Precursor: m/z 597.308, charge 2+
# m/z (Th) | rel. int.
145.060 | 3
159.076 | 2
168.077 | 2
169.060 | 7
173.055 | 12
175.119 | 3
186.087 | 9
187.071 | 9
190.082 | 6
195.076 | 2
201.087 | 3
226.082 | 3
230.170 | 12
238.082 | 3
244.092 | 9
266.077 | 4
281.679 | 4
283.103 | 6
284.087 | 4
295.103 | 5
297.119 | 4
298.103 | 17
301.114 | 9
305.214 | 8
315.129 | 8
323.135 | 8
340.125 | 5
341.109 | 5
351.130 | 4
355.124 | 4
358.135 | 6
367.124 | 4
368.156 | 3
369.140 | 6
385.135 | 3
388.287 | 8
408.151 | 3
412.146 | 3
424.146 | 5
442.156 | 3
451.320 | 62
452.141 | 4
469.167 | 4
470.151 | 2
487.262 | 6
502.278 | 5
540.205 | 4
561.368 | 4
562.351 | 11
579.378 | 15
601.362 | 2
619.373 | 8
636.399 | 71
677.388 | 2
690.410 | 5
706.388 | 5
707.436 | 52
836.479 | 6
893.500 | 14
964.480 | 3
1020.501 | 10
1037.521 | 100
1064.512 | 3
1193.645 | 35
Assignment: GDQGEAGQK[+304.2071] [99%]
Mods: a TMTpro tag on K9 | Molecular formula: C42[13C]7H81N13[15N]2O19 | Calculated mass: 1192.6009 Da | Explained intensity: 57% | Cleavages seen: 7 of 8 | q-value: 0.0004 | Species: Mus musculus | Precursor neutral mass: 1192.601 Da | Residues whose order the peaks leave open: G1-D2
Fragment assignments: 145.06 [a(2)+], 159.08 [internal GE-CO], 169.06 [internal GE-H2O], 173.06 [b(2)+], 186.09 [internal QG], 187.07 [internal GE], 201.09 [internal EA], 244.09 [internal DQ], 283.10 [b(3)-H2O+], 284.09 [b(3)-NH3+], 297.12 [internal QGE-H2O], 301.11 [b(3)+], 305.21 [intact tag], 315.13 [internal QGE], 340.13 [b(4)-H2O+], 341.11 [b(4)-NH3+], 358.14 [b(4)+], 451.32 [y(1)+], 469.17 [b(5)-H2O+], 470.15 [b(5)-NH3+], 502.28 [y(7)-H2O++], 540.21 [b(6)-H2O+], 561.37 [y(2)-H2O+], 562.35 [y(2)-NH3+], 579.38 [y(2)+], 619.37 [y(3)-NH3+], 636.40 [y(3)+], 690.41 [y(4)-NH3+], 707.44 [y(4)+], 836.48 [y(5)+], 893.50 [y(6)+]

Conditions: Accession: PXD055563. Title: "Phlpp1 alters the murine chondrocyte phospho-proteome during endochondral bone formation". The sample was sourced from Mus musculus. Protein cleavage by trypsin. Tandem mass spectra were obtained on Orbitrap Fusion Lumos.